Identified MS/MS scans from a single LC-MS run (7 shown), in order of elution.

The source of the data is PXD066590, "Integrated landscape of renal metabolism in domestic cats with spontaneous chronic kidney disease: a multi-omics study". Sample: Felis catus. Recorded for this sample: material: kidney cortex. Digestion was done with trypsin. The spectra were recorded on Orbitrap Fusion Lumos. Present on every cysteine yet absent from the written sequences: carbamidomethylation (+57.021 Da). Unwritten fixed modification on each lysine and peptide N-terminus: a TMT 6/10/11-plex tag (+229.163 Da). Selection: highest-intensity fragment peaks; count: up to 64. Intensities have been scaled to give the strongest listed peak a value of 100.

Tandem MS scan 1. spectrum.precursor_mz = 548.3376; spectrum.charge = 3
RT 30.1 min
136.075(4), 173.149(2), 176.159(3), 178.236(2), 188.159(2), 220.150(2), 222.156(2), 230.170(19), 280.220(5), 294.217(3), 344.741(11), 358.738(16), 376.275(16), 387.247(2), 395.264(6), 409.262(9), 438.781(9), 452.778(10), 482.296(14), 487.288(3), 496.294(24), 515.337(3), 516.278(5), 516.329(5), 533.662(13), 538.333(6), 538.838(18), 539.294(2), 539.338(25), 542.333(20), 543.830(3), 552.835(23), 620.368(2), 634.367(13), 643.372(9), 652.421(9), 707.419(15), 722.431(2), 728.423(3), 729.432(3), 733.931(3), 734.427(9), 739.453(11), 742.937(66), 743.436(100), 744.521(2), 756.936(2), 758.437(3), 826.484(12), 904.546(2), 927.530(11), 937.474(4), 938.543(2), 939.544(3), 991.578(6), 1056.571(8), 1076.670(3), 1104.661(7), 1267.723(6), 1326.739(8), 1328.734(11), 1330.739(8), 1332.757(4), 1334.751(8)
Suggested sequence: KETSSLYK
Probability: 99%
Lower-ranked matches: none in contention
Modifications: only the fixed ones; Elemental formula: C66[13C]12H130N13[15N]3O21; Precursor error: -0.0 ppm; Cleavages seen: 7 of 7; From protein: NIPSNAP domain-containing protein (NIPSNAP2, A0ABI7XNY6)
Peak annotations:
136.075,Y immonium
230.170,tag ion
294.217,b1^2
358.738,b2^2
376.275,y1
409.262,b3^2
452.778,b4^2
487.288,b5-H2O^2
496.294,b5^2
539.338,y2
542.333,precursor-H2O^3
543.830,b6-H2O^2
552.835,b6^2
634.367,b7^2
652.421,y3
722.431,y4-NH3
739.453,y4
826.484,y5
904.546,b4
927.530,y6
991.578,b5
1056.571,y7
1076.670,a6
1104.661,b6
1267.723,b7

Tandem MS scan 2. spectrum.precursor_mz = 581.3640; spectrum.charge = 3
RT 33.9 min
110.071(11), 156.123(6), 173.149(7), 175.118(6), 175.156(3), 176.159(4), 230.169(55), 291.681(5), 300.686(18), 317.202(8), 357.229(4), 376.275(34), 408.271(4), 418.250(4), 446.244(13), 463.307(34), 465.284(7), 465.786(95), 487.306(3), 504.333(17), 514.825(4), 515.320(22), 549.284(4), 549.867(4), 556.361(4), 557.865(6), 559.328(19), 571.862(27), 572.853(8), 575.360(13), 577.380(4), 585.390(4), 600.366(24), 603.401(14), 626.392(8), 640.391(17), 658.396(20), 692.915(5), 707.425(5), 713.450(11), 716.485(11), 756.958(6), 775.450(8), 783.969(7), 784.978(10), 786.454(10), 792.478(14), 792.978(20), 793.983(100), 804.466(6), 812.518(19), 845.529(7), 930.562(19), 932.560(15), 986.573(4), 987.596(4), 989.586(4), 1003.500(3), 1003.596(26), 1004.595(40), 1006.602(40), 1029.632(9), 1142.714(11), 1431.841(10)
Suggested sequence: VKEDVLHSK
Probability: 99%
Lower-ranked matches: none in contention
Modifications: only the fixed ones; Elemental formula: C70[13C]12H139N16[15N]3O21; Precursor error: -0.3 ppm; Cleavages seen: 7 of 8; From protein: LDL receptor related protein associated protein 1 (LRPAP1, A0ABI7ZB08)
Peak annotations:
110.071,H immonium
230.169,tag ion
291.681,y3-H2O^2
300.686,y3^2
357.229,y4^2
376.275,y1
408.271,b3^2
463.307,y2
465.786,b4^2
515.320,b5^2
571.862,b6^2
575.360,precursor-H2O^3
600.366,y3
640.391,b7^2
707.425,y8^2
713.450,y4
812.518,y5
930.562,b4
1029.632,b5
1142.714,b6

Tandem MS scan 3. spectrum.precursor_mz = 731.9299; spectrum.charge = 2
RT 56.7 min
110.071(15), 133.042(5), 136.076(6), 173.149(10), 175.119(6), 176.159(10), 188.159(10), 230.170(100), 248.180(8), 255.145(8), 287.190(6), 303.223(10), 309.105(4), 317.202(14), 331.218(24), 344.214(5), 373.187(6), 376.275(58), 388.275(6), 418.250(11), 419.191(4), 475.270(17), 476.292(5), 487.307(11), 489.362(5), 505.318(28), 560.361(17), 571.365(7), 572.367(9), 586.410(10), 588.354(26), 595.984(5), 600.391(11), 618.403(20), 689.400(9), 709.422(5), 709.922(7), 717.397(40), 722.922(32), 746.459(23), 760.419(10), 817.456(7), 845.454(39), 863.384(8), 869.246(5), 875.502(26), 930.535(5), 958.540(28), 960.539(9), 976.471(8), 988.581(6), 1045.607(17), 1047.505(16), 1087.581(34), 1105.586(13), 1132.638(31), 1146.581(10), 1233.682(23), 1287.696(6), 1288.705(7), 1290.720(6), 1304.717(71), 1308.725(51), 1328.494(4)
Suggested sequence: TSGIEQLEK
Probability: 99%
Lower-ranked matches: none in contention
Modifications: only the fixed ones; Elemental formula: C58[13C]8H113N13[15N]2O21; Precursor error: +0.5 ppm; Cleavages seen: 8 of 8; From protein: Sulfotransferase (SULT1B1, M3W895)
Peak annotations:
230.170,tag ion
303.223,a1
331.218,b1
376.275,y1
418.250,b2
475.270,b3
487.307,y2-H2O
505.318,y2
560.361,a4
588.354,b4
600.391,y3-H2O
618.403,y3
689.400,a5
717.397,b5
722.922,precursor-H2O^2
746.459,y4
817.456,a6
845.454,b6
875.502,y5
958.540,b7
988.581,y6
1045.607,y7
1087.581,b8
1132.638,y8

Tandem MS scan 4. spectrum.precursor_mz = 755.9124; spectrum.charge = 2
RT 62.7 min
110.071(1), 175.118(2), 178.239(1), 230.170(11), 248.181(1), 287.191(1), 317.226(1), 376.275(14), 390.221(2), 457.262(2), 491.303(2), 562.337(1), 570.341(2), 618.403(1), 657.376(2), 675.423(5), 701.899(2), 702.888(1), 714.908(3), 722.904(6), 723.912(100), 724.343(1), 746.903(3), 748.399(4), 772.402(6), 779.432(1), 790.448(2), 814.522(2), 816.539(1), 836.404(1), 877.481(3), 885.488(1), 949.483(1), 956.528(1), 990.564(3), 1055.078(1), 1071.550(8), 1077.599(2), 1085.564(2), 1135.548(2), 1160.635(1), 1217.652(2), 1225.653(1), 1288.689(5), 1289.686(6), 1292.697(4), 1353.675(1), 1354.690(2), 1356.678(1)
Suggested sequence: GM(+15.99)SISDLADK
Probability: 99%
Lower-ranked matches: none in contention
Modifications: oxidation on M2; Elemental formula: C58[13C]8H113N13[15N]2O22S; Precursor error: -0.8 ppm; Cleavages seen: 9 of 9; From protein: MICOS complex subunit MIC60 (IMMT, A0ABI7VZU1)
Peak annotations:
230.170,tag ion
287.191,b1
376.275,y1
457.262,b3-CH4SO
491.303,y2
562.337,y3
570.341,b4-CH4SO
657.376,b5-CH4SO
675.423,y4
723.912,precursor-CH4SO^2
746.903,precursor-H2O^2
772.402,b6-CH4SO
790.448,y5
836.404,b6
877.481,y6
885.488,b7-CH4SO
949.483,b7
956.528,b8-CH4SO
990.564,y7
1071.550,b9-CH4SO
1077.599,y8
1135.548,b9
1160.635,y9-CH4SO

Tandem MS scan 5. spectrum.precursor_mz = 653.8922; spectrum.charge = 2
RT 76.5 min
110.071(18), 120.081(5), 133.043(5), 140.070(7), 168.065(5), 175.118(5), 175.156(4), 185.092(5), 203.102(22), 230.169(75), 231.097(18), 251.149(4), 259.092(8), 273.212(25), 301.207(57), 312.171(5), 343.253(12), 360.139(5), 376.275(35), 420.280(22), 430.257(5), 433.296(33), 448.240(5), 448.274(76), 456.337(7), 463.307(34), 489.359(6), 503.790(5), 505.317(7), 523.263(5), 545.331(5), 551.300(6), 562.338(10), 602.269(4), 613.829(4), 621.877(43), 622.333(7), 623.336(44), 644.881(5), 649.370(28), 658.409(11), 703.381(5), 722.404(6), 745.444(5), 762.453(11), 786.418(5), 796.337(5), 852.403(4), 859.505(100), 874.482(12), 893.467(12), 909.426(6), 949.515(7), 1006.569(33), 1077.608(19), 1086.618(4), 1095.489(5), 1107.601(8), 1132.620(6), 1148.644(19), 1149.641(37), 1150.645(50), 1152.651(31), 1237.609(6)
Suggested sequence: AFPLSEGK
Probability: 99%
Lower-ranked matches: none in contention
Modifications: only the fixed ones; Elemental formula: C55[13C]8H101N11[15N]2O16; Precursor error: +0.0 ppm; Cleavages seen: 7 of 7; From protein: Bcl-2 Bcl-2 homology region 1-3 domain-containing protein (BCL2L13, A0ABI7YY40)
Peak annotations:
120.081,F immonium
230.169,tag ion
273.212,a1
301.207,b1
376.275,y1
420.280,a2
430.257,y6^2
433.296,y2
448.274,b2
503.790,y7^2
545.331,b3
562.338,y3
644.881,precursor-H2O^2
649.370,y4
658.409,b4
745.444,b5
762.453,y5
859.505,y6
874.482,b6
1006.569,y7

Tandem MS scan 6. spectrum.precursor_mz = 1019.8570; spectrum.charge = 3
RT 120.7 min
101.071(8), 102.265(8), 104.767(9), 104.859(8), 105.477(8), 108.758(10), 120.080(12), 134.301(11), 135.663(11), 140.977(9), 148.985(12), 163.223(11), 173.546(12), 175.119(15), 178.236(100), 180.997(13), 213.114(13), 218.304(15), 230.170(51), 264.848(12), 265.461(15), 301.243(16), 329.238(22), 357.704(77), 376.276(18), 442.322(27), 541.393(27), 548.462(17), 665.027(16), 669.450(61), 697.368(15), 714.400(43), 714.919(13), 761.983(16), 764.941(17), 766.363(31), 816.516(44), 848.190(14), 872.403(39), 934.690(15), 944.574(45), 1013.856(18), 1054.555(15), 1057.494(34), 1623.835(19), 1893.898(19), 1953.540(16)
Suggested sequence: VIVQFQPSSVPDEWGTTQDGQTRPR
Probability: 90%
Lower-ranked matches: none in contention
Modifications: only the fixed ones; Elemental formula: C131[13C]4H210N37[15N]O43; Precursor error: -0.9 ppm; Cleavages seen: 10 of 24; From protein: DDHD domain-containing protein (SEC23IP, A0ABI7X0V6)
Peak annotations:
101.071,Q immonium
120.080,F immonium
175.119,y1
230.170,tag ion
301.243,a1
329.238,b1
357.704,y6^2
442.322,b2
541.393,b3
669.450,b4
697.368,y6-NH3
714.400,y6
766.363,y13^2
816.516,b5
872.403,y15^2
944.574,b6
1013.856,precursor-H2O^3
1057.494,y19^2

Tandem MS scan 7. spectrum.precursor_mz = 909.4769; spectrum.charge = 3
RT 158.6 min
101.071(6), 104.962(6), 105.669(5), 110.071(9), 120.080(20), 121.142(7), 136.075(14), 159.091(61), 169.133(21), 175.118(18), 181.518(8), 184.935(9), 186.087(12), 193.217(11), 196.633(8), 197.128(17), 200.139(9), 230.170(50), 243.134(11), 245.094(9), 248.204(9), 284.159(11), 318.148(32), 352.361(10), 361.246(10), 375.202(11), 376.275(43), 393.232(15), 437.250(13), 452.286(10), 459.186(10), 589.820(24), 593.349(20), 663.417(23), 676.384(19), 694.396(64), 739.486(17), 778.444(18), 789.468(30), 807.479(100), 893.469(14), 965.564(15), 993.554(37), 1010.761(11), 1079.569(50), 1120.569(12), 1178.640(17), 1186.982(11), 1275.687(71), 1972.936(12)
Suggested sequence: YSLTLWQGASDPVSVDDLLYVR
Probability: 99%
Lower-ranked matches: none in contention
Modifications: only the fixed ones; Elemental formula: C122[13C]4H193N28[15N]O38; Precursor error: -2.8 ppm; Cleavages seen: 14 of 21; From protein: Protein FAM151A (FAM151A, A0ABI7YS76)
Peak annotations:
101.071,Q immonium
136.075,Y immonium
159.091,W immonium
169.133,int. PV-CO
175.118,y1
186.087,int. QG
197.128,int. PV
230.170,tag ion
284.159,int. PVS
393.232,b1
437.250,y3
589.820,y10^2
593.349,b3
663.417,y5
676.384,b4-H2O
694.396,b4
778.444,y6
789.468,b5-H2O
807.479,b5
893.469,y7
965.564,a6
993.554,b6
1079.569,y9
1178.640,b8
1275.687,y11